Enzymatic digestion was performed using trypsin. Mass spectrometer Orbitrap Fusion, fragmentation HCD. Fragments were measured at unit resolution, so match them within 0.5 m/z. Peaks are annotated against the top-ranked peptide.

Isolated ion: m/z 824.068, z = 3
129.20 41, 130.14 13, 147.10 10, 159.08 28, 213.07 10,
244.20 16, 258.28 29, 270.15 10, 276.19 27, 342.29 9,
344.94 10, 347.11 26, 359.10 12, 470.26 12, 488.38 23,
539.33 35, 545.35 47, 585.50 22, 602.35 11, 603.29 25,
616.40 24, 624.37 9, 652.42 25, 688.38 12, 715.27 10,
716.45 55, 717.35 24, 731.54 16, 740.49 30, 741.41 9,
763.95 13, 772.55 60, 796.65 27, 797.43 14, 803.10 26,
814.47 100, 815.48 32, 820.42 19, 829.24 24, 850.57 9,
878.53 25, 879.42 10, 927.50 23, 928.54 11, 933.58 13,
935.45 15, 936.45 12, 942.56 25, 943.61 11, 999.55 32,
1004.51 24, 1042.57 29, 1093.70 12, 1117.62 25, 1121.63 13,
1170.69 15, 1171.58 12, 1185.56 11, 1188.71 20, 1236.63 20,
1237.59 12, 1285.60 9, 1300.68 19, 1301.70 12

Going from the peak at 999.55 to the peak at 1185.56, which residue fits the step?
The spacing of 186.01 matches tryptophan (W), whose residue mass is 186.08.

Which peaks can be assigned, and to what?
m/z 147.10: y(1) +K
m/z 276.19: y(2) +E
m/z 488.38: y(4) +PD
m/z 545.35: y(5) +G
m/z 616.40: y(6) +A
m/z 814.47: y(8) +PT
m/z 927.50: y(9) +L
m/z 1042.57: y(10) +D
m/z 1170.69: y(11) +K
m/z 1285.60: y(12) +D
m/z 603.29: b(5)
m/z 716.45: b(6) +L
m/z 942.56: b(8) +PE
m/z 999.55: b(9) +G
m/z 1185.56: b(10) +W
m/z 1300.68: b(11) +D
m/z 772.55: b(13)++ +KD
m/z 129.20: y(1)-H2O
m/z 470.26: y(4)-H2O
m/z 829.24: b(14)++ or y(15)++
m/z 159.08: W immonium
m/z 815.48: y(8) isotope
m/z 928.54: y(9) isotope
m/z 943.61: b(8) isotope
m/z 1171.58: y(11) isotope
m/z 1301.70: b(11) isotope

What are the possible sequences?
M[Oxidation]LRGELPEGWDKDLPTAGPDEK
Conf.: secure, 99%